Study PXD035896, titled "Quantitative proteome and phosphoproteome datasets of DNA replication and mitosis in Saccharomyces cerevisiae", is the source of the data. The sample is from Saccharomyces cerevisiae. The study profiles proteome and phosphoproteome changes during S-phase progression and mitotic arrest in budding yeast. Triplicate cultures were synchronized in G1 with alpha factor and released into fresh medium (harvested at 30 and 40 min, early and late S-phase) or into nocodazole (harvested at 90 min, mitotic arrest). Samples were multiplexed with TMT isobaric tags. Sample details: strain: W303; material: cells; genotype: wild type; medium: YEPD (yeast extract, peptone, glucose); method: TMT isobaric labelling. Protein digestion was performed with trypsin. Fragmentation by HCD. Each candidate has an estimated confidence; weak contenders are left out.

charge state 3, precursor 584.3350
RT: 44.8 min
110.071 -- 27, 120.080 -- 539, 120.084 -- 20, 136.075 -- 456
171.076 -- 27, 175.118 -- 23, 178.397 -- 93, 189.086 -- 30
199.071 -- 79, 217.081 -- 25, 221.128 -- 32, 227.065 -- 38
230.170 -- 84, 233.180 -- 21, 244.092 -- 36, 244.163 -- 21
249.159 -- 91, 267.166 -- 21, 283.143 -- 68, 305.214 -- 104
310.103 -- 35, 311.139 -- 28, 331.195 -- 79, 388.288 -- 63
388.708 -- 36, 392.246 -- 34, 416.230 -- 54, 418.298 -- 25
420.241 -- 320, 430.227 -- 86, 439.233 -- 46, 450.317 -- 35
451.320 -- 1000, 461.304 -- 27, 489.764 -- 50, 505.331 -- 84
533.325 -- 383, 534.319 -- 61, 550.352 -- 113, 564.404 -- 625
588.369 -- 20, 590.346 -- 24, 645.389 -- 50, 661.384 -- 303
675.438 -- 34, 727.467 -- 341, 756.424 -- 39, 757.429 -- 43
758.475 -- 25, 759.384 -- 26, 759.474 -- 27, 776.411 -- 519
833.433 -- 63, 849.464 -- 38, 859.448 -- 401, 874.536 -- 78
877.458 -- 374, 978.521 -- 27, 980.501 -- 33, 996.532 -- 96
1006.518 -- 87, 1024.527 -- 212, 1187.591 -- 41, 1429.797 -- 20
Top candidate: [TMTpro]-DLQDTFYIK[TMTpro]
Probability correct: 99%
Mods: a TMTpro tag on the N-terminus and a TMTpro tag on K9; Formula: C69[13C]14H129N13[15N]4O23; Calculated mass: 1749.9798 Da; Error: +1.9 ppm; Intensity explained: 80%; Cleavages seen: 8 of 8; Measured neutral mass: 1749.983 Da; Order taken from the database: none
Annotated peaks: 451.320 y(1), 564.404 y(2), 727.467 y(3), 874.536 y(4), 420.241 b(1), 533.325 b(2), 661.384 b(3), 776.411 b(4), 877.458 b(5), 1024.527 b(6), 1187.591 b(7), 759.384 b(4)-NH3, 859.448 b(5)-H2O, 1006.518 b(6)-H2O, 392.246 a(1), 505.331 a(2), 849.464 a(5), 996.532 a(6), 189.086 internal DT-CO, 199.071 internal DT-H2O, 217.081 internal DT, 244.092 internal QD, 283.143 internal FY-CO, 311.139 internal FY, 120.080 imm(F), 136.075 imm(Y), 305.214 whole tag